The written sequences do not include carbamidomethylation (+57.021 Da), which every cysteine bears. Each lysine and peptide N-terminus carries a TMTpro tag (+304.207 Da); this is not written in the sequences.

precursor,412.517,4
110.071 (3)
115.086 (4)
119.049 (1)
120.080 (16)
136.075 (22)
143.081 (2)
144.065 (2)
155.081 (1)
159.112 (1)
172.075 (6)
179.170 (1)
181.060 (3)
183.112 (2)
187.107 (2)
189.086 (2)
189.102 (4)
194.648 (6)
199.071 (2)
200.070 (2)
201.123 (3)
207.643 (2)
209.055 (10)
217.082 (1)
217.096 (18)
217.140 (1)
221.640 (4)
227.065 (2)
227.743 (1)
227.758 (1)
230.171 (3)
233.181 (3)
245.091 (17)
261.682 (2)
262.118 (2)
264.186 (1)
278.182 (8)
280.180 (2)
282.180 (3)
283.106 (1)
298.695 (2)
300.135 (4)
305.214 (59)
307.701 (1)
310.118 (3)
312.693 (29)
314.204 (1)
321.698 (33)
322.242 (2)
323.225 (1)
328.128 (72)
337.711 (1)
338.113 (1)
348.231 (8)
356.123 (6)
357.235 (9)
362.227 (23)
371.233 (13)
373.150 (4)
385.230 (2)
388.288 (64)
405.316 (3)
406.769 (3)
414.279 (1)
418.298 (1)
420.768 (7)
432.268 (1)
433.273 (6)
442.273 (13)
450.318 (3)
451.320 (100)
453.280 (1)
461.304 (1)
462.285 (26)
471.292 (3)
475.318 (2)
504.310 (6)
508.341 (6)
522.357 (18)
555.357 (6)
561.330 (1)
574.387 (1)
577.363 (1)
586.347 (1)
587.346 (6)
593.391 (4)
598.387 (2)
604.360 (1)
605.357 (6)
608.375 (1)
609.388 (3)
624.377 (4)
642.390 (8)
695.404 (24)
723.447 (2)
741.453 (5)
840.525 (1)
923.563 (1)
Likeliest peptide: HLSVVTLAAK
Est. probability: 99%
Modifications: only the fixed ones
Chemical formula: C63[13C]14H133N15[15N]4O19
Calculated mass: 1646.0376 Da
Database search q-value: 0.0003
Protein match: COP9 signalosome complex subunit 7a (COPS7A, Q9UBW8)
Protein positions: 98-107
Protein's organism: Homo sapiens
Matched peaks:
ion	m/z
immonium H	110.071
b1²⁺	221.640
y2²⁺	261.682
b2²⁺	278.182
whole tag	305.214
b3-H2O²⁺	312.693
b3²⁺	321.698
b4-H2O²⁺	362.227
b4²⁺	371.233
a1	414.279
b5²⁺	420.768
b1	442.273
y1	451.320
b6-H2O²⁺	462.285
b6²⁺	471.292
y2	522.357
b2	555.357
y3	593.391
b3-H2O	624.377
b3	642.390
b4-H2O	723.447
b4	741.453
b5	840.525
b6-H2O	923.563

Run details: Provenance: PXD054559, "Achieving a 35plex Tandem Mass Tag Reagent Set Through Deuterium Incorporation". Sample species: Homo sapiens. Sample conditions: material: cells. Cleaved with trypsin. Fragmentation method: HCD.